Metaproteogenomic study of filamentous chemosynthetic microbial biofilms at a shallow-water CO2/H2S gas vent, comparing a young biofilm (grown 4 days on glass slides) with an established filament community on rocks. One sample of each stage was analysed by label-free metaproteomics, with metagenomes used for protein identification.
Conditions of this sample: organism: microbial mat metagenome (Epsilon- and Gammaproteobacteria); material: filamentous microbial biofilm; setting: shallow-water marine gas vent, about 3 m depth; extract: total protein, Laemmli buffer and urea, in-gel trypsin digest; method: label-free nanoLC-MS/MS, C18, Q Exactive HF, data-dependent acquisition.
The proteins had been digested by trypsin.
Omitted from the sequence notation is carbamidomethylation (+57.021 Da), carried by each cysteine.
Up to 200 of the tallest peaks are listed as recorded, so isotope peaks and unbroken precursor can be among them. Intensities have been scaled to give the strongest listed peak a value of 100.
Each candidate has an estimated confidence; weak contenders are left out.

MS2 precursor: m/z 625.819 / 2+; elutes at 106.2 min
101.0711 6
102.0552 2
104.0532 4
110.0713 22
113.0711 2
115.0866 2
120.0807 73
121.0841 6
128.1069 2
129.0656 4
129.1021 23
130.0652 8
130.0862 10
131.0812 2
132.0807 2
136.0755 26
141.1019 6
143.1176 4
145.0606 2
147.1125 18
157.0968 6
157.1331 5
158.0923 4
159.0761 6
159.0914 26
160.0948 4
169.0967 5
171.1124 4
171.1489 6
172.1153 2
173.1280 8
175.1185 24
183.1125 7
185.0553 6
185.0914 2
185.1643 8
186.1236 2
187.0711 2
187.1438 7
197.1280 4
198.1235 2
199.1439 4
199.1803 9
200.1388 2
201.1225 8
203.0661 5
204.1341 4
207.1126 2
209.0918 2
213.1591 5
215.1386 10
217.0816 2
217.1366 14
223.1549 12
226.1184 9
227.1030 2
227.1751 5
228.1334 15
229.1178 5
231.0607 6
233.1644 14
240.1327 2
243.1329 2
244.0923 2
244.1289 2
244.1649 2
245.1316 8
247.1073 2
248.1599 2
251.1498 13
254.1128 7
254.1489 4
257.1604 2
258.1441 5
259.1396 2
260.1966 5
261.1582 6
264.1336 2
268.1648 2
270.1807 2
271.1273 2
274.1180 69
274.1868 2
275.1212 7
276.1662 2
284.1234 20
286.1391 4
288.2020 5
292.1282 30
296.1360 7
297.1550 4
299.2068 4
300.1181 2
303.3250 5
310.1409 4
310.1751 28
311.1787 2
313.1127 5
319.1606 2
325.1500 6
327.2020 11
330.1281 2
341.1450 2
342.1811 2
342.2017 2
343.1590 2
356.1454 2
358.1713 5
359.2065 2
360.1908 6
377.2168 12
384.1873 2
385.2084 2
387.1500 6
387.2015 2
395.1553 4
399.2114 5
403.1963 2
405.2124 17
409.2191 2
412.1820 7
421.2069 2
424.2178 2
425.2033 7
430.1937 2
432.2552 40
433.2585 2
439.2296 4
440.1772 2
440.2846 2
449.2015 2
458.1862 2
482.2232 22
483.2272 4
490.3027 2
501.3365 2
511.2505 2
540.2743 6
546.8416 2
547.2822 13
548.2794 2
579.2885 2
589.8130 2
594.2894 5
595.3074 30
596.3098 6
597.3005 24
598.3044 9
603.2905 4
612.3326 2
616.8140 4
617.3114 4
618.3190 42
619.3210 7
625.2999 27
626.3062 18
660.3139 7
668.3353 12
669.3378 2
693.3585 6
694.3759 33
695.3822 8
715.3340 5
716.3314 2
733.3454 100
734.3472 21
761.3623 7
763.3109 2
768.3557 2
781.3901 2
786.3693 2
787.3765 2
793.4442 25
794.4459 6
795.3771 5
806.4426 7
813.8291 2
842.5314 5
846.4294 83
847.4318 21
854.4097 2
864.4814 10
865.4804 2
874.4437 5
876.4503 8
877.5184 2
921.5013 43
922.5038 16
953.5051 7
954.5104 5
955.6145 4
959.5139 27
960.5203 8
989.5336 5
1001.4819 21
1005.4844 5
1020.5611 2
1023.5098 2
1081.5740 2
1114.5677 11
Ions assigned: 129.1021 (y1-H2O), 130.0862 (y1-NH3), 136.0755 (imm. Y), 147.1125 (y1), 203.0661 (a2), 228.1334 (int(VGA)), 231.0607 (b2), 270.1807 (int(AVV)), 286.1391 (int(LGD)), 310.1751 (y2), 311.1787 (y2 13C), 327.2020 (int(VGAV)), 330.1281 (b3), 343.1590 (int(S(fo)VGA)), 385.2084 (int(VLGD)), 387.1500 (b4), 425.2033 (y3), 430.1937 (a5), 440.1772 (b5-H2O), 449.2015 (int(LGDY)), 458.1862 (b5), 482.2232 (y4), 483.2272 (y4 13C), 595.3074 (y5), 596.3098 (y5 13C), 616.8140 (p-H2O²⁺), 617.3114 (p-H2O²⁺ 13C), 694.3759 (y6), 695.3822 (y6 13C), 793.4442 (y7), 794.4459 (y7 13C), 864.4814 (y8), 865.4804 (y8 13C), 921.5013 (y9), 922.5038 (y9 13C), 1020.5611 (y10)
Assignment: DS(fo)VGAVVLGDYK (moderate) or (fo)-DSVGAVVLGDYK (very low)
These differ only in where the modification sits.
Apparently also in the isolation window: GSFLIDADGTVR (2+), giving 145.0606 (b2), 175.1185 (y1), 274.1868 (y2), 292.1282 (b3), 405.2124 (b4), 432.2552 (y4), 547.2822 (y5), 618.3190 (y6), 733.3454 (y7), 846.4294 (y8), 959.5139 (y9)